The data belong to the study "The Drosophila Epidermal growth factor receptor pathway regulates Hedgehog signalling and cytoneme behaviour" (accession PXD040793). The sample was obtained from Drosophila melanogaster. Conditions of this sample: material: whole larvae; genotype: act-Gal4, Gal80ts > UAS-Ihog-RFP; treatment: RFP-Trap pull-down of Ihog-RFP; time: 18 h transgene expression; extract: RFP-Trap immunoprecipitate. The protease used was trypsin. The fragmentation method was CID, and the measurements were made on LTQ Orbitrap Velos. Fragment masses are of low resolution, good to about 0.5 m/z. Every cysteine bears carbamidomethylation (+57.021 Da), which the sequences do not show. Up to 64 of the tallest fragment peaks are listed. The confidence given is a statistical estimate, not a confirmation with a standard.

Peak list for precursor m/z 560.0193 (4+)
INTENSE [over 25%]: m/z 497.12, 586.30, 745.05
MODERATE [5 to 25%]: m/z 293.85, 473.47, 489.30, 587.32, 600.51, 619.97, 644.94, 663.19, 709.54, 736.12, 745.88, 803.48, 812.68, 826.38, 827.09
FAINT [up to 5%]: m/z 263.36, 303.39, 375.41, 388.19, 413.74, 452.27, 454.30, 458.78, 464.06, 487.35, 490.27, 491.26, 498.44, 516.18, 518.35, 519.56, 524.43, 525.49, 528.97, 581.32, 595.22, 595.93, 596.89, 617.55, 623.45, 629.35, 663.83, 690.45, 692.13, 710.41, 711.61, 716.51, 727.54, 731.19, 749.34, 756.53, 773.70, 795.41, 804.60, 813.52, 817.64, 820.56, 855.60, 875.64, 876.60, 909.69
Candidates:
- YSHVEEAHVHVEAYPWQR | 99%
Modifications: none
Molecular formula: C102H141N29O29
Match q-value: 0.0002
Measured neutral mass: 2236.048 Da
Residues whose order the peaks leave open: Y1-S2, H3-V4, E5-H10, Q17-R18
Fragment annotation:
mz,ion
303.39,y2
489.30,y3
586.30,y4
293.85,y4²⁺
749.34,y5
820.56,y6
663.19,y16³⁺
487.35,b4
595.22,b10²⁺
644.94,b11²⁺
709.54,b12²⁺
473.47,b12³⁺
745.05,b13²⁺
497.12,b13³⁺
826.38,b14²⁺
490.27,y3 isotope
587.32,y4 isotope